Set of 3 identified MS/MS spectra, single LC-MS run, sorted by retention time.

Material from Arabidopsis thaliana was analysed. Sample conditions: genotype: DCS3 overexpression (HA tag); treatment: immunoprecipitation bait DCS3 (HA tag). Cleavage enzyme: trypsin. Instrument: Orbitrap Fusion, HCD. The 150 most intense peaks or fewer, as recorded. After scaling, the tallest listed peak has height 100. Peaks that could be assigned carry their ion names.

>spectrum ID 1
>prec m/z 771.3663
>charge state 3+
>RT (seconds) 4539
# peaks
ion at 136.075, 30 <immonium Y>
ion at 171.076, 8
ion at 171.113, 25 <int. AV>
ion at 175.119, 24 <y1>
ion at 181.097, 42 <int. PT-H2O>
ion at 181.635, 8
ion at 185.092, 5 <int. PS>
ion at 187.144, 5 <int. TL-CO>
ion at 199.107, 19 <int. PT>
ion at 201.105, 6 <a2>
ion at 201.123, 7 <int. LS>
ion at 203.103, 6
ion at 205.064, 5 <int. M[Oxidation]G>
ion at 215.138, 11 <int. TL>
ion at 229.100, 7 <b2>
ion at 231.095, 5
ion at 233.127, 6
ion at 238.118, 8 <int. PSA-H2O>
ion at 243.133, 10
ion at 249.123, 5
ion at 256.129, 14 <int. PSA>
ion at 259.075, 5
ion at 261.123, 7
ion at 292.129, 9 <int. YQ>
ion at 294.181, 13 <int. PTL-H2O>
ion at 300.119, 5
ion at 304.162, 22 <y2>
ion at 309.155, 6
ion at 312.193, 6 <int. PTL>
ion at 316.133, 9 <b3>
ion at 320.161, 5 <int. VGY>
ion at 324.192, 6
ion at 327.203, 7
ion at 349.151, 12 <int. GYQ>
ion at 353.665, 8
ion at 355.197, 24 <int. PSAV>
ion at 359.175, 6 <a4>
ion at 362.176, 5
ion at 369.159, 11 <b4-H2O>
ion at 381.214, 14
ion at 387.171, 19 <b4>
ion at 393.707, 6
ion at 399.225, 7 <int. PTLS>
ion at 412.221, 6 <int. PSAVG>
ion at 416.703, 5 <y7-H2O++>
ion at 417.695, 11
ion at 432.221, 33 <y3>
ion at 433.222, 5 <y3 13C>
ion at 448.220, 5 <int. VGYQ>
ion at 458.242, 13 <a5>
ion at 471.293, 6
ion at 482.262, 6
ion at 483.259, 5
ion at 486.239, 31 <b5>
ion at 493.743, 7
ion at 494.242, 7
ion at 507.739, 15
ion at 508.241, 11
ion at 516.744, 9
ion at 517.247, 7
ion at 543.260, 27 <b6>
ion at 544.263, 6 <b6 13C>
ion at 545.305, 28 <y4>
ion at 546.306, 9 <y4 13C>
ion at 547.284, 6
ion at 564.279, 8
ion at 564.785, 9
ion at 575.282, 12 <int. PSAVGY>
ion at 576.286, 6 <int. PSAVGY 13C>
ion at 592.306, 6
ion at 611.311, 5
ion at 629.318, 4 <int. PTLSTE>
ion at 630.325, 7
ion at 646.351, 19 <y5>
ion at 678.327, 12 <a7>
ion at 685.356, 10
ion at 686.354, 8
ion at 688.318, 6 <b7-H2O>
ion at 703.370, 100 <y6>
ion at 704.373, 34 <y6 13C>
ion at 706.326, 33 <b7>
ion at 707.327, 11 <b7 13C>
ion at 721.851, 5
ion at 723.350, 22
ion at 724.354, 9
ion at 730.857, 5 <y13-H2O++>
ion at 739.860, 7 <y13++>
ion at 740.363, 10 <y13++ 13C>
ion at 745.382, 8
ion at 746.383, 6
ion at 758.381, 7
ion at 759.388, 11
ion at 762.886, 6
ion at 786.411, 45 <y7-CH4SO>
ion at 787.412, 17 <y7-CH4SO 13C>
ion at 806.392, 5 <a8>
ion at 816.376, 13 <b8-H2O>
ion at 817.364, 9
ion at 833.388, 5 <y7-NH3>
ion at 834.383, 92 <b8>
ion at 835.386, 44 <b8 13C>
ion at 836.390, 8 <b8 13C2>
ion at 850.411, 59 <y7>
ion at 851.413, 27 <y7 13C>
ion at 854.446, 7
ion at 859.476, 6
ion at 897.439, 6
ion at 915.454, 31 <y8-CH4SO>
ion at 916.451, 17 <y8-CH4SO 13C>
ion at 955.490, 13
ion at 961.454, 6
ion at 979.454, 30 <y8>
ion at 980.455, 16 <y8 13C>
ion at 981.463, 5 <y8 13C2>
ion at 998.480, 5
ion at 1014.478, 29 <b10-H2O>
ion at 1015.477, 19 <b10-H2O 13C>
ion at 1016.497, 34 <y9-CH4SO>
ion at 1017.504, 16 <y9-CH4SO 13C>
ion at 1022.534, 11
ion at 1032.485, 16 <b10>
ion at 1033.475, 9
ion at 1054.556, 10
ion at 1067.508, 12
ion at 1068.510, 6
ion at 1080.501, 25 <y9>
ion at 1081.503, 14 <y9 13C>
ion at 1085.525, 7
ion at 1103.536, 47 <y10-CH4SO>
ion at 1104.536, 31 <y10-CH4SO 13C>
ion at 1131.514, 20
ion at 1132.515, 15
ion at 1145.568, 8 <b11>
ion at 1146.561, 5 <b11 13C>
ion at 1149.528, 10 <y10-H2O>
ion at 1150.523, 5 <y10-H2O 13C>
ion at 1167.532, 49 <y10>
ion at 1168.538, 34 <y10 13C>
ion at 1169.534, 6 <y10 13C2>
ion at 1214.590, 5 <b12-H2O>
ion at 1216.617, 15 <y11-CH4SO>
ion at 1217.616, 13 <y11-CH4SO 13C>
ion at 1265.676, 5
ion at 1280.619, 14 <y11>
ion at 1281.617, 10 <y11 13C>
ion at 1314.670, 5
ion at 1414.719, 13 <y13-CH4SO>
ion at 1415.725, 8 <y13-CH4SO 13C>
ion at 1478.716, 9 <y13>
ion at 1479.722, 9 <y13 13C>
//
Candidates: {"MPSAVGYQPTLSTEM[Oxidation]GTLQER": "98%"}
Theoretical neutral mass: 2311.0824 Da | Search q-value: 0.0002 | Protein match: ATP synthase subunit beta, chloroplastic (atpB, P19366) | Residues the ladder does not order: M1-P2, P9-T10

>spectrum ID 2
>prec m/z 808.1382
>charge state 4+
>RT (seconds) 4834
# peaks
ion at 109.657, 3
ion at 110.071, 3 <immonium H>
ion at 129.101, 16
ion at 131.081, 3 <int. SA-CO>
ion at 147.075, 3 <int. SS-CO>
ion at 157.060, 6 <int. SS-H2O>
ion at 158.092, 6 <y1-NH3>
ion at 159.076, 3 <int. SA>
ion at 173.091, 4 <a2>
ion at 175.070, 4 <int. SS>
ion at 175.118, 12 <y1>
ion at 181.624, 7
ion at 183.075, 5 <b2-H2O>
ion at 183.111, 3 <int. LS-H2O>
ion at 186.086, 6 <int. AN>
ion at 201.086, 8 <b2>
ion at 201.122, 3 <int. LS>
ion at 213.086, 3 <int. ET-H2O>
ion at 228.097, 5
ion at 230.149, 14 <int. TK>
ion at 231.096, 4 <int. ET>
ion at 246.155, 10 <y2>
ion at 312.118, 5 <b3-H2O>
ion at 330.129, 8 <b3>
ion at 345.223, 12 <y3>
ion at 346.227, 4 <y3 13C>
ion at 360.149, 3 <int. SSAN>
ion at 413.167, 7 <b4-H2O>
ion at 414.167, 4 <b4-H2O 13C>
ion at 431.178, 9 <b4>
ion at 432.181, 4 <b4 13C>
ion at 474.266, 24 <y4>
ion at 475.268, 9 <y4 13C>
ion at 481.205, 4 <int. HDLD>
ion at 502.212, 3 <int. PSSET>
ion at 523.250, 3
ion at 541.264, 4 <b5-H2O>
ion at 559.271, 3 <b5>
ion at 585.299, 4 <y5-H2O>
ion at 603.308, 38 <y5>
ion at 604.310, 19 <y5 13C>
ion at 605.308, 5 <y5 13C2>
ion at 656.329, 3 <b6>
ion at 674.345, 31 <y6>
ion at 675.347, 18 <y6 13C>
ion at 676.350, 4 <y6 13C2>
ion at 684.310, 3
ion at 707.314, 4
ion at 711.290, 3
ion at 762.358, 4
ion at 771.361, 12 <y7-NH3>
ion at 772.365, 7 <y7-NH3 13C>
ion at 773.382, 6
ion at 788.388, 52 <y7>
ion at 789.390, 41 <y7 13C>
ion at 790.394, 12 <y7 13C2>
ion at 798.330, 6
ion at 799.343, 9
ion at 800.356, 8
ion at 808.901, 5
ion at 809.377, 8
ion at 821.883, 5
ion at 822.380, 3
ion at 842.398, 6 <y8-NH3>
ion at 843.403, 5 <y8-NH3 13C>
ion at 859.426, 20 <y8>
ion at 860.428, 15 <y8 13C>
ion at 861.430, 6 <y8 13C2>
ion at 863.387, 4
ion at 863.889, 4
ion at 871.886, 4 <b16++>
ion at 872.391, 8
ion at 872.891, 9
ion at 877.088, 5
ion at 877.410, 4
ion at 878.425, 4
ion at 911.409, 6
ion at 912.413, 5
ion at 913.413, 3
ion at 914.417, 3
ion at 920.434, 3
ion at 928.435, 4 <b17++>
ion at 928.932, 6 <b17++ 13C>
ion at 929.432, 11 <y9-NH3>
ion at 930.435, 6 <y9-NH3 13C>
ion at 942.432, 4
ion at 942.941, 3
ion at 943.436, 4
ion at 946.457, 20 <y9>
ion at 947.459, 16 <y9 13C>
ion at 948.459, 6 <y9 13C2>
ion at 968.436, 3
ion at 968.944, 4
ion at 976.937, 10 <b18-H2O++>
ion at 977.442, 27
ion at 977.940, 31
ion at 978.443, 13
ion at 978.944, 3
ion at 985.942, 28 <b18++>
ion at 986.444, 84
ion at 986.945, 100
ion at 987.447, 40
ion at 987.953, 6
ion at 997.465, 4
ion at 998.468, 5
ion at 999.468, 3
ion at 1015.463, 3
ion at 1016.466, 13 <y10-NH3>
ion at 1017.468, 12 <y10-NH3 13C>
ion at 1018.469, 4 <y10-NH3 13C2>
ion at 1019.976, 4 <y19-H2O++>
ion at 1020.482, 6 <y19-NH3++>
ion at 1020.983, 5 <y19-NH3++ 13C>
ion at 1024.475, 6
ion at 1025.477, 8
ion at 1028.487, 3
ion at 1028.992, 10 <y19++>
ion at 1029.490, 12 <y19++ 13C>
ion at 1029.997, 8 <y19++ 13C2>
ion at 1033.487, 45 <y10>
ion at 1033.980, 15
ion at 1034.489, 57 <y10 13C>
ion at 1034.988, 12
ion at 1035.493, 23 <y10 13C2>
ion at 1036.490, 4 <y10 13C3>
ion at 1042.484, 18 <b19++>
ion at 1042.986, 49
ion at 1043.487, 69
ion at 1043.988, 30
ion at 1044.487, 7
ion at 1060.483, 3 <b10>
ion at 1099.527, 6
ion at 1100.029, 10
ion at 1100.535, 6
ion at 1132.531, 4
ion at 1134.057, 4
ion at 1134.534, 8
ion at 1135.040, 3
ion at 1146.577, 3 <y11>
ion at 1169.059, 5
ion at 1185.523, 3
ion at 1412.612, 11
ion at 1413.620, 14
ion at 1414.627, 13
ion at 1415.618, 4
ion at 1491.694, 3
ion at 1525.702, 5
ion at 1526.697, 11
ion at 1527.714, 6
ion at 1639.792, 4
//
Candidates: {"EAETKPSSETLSTEHDLDLISSANAEEVAR": "99%"}
Theoretical neutral mass: 3228.5270 Da | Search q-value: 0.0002 | Residues the ladder does not order: E1-A2, S7-T10, S12-D16

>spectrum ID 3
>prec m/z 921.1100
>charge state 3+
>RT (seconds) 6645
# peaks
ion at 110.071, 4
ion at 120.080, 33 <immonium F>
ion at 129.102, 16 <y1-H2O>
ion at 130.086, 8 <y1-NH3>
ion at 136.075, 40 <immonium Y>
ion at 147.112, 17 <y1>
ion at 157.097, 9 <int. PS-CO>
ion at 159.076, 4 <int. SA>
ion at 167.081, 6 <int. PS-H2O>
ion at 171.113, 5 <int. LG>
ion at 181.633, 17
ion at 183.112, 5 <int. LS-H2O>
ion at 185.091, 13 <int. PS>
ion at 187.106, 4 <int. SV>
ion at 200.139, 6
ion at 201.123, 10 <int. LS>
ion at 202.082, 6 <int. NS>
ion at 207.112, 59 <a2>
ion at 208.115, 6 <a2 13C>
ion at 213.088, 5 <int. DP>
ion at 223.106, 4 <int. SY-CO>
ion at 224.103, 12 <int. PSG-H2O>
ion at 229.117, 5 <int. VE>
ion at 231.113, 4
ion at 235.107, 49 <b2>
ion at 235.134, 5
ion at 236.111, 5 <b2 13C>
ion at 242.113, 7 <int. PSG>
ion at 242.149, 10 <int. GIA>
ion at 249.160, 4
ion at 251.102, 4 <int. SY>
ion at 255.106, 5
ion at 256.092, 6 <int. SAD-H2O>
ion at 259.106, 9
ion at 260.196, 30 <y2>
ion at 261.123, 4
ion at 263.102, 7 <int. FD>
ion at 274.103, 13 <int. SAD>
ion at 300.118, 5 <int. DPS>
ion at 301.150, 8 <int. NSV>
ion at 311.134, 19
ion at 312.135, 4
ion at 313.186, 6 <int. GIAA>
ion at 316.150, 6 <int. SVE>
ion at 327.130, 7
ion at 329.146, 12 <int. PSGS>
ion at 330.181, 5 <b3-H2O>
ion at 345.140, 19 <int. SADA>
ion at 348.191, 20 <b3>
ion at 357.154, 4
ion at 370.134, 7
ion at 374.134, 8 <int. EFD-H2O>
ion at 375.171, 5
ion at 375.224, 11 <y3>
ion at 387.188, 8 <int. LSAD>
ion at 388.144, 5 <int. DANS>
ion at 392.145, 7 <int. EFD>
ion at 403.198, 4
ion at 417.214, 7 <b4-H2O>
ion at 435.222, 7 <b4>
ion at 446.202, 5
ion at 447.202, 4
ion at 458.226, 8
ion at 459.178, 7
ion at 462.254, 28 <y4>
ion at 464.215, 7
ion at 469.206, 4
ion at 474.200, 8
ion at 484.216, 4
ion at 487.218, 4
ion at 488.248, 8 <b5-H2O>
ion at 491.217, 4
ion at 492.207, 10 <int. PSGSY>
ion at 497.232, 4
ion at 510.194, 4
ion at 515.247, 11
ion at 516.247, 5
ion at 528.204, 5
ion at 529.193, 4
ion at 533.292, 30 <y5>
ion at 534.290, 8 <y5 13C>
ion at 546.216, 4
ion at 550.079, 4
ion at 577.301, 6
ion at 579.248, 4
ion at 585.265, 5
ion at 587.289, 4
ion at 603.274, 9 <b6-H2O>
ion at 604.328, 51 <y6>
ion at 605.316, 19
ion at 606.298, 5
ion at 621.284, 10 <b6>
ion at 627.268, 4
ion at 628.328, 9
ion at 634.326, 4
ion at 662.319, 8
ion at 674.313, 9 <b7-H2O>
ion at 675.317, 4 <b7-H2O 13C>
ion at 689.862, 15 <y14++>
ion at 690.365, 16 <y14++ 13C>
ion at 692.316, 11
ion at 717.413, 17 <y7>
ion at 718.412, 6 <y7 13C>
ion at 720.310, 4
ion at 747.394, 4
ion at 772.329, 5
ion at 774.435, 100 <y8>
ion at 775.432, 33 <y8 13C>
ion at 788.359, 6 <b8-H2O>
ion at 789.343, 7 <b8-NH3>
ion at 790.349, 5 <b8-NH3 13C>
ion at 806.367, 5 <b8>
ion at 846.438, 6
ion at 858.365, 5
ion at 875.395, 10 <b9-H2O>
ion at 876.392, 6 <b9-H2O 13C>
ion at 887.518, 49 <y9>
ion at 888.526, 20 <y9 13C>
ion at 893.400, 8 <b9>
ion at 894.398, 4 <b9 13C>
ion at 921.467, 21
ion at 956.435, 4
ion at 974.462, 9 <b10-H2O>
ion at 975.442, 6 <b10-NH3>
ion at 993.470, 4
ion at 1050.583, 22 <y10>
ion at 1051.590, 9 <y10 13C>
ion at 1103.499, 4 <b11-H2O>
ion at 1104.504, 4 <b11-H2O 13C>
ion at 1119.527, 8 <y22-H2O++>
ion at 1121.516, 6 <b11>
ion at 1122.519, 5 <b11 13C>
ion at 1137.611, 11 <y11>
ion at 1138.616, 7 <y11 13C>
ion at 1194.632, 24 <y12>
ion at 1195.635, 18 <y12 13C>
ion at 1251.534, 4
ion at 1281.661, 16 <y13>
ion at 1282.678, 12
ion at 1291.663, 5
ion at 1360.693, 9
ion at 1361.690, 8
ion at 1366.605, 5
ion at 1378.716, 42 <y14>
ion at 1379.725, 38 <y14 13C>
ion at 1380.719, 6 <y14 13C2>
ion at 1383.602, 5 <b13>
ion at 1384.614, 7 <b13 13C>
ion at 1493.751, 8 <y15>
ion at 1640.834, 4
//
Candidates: {"SFLSADANSVEFDPSGSYLGIAASDIK": "99%"}
Theoretical neutral mass: 2760.3130 Da | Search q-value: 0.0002 | Residues the ladder does not order: S1-F2, A5-D6, A7-N8, V10-E11